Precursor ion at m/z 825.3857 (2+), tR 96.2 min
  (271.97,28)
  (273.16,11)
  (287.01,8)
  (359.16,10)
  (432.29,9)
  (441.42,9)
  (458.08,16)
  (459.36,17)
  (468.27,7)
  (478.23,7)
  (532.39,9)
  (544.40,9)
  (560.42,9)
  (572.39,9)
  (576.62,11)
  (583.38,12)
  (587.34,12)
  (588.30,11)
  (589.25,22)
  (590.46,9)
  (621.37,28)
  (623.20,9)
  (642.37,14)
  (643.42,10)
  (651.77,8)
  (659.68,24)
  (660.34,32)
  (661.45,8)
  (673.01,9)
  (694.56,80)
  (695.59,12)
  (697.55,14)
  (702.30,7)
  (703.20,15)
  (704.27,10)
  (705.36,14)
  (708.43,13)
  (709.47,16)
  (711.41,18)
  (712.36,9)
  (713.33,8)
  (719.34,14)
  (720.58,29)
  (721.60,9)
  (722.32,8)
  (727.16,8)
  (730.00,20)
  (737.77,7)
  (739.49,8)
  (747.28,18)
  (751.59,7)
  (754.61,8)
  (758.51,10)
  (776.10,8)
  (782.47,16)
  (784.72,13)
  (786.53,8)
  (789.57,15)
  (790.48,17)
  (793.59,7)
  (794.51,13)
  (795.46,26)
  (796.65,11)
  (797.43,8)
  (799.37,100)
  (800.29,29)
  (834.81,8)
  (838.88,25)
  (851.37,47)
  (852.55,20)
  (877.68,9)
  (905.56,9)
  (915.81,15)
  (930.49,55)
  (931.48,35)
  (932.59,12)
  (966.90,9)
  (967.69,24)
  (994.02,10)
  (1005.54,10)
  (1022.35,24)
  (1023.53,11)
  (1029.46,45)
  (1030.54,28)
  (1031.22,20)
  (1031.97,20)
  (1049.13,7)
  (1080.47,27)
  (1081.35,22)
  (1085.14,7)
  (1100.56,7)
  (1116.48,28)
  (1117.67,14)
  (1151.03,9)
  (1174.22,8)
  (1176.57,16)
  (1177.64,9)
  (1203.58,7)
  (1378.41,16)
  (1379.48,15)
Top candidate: FDPNFVMPDLSDPR, 99%
Precursor error: +0.8 ppm
Intensity explained: 35%
Cleavages seen: 6 of 13
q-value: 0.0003
Order taken from the database: F1-D2, P3-F5, P8-D9, L10-D12, P13-R14
Peak identities: y2 +PR at 271.97, y5 +LSD at 587.34, y7 +PD at 799.37, y8 +M at 930.49, y9 +V at 1029.46, y12^2 +PNF at 694.56, b5 at 621.37, b7 +VM at 851.37, b12 at 1378.41, b6-17 at 703.20, y10 or b10 at 1176.57, y7 M+1 at 800.29, b7 M+1 at 852.55, y8 M+1 at 931.48, y9 M+1 at 1030.54, b12 M+1 at 1379.48

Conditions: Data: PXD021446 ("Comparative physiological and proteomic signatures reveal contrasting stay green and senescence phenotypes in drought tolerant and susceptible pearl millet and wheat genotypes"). Species in the dataset: Triticum aestivum and [Pennisetum] glaucum subsp. monodii. Conditions of this sample: extract: total protein, SDS-PAGE pre-fractionated, in-gel tryptic digest. The digesting enzyme was trypsin. Recorded with CID fragmentation (instrument: LTQ Orbitrap Elite). Fragment tolerance: 0.5 m/z.